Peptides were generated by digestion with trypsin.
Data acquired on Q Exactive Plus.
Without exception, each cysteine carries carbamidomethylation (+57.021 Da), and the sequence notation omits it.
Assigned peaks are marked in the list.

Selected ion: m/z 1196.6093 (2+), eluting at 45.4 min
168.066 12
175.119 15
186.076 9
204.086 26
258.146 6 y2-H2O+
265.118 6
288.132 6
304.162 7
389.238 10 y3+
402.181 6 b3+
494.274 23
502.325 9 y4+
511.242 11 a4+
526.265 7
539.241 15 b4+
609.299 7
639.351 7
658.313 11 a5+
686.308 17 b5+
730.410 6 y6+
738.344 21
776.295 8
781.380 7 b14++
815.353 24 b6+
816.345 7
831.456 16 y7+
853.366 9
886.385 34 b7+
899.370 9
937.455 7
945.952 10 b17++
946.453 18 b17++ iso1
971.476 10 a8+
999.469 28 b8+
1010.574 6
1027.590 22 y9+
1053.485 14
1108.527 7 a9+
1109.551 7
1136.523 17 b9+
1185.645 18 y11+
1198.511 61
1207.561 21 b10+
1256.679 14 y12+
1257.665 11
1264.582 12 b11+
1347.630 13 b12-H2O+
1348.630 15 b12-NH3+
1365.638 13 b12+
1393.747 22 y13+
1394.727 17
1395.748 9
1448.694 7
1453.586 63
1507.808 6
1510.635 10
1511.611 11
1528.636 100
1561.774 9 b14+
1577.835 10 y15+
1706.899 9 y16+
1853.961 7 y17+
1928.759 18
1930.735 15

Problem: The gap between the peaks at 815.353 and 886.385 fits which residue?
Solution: The gap equals 71.032 and corresponds to alanine (A), which has a residue mass of 71.037.

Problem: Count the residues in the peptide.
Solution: Number of residues: 21.

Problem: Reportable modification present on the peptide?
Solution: Modifications to report: none.

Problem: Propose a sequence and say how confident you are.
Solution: LCQHFEALHAGTPVTNNLLEK, probability 99%

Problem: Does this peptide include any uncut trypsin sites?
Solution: Missed cleavages: none.